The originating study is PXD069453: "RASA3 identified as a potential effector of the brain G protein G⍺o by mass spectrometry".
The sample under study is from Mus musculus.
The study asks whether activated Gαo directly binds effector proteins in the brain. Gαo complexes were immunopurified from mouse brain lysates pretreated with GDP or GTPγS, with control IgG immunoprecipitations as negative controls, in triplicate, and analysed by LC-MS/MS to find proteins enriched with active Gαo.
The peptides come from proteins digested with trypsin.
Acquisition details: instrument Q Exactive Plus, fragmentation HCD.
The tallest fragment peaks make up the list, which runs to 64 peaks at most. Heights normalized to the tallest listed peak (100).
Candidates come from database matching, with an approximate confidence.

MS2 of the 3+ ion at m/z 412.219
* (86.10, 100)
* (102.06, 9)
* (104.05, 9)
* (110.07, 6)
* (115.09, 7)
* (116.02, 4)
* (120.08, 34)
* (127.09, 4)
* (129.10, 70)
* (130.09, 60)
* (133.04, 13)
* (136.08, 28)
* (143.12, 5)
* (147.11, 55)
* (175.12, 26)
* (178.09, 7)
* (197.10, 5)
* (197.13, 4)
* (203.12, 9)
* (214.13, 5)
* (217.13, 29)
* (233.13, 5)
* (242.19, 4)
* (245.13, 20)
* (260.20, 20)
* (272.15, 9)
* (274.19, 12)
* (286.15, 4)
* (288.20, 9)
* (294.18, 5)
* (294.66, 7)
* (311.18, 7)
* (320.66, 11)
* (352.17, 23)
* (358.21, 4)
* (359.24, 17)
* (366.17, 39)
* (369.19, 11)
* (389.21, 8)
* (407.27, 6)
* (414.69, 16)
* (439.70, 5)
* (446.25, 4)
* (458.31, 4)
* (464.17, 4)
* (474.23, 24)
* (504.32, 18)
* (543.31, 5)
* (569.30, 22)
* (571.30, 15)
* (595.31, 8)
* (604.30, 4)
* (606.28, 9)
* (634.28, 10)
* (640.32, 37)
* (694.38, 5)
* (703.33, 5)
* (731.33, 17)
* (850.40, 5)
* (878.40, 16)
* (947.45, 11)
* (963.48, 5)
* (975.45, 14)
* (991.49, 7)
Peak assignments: y1 +K 147.11, y2 +I 260.20, y3 +F 407.27, y4 +P 504.32, y9(2+) 569.30, b3 +PGR 311.18, b5 +PY 571.30, b5(2+) 286.15, b6 +C[+57.0215] 731.33, b6(2+) 366.17, b7(2+) +P 414.69, b8 +F 975.45, y1-H2O 129.10, y1-NH3 130.09, y2-H2O 242.19, a2 127.09, a6 703.33, a8 947.45, internal GR 214.13, internal PF-CO 217.13, internal PF 245.13, internal PFI 358.21, imm L/I 86.10, imm F 120.08, imm C(cam) 133.04, imm Y 136.08
Peptide call: PGRPYC[+57.0215]PFIK
Match probability: 90%
Other contenders: none in contention
Mods: carbamidomethylation on C6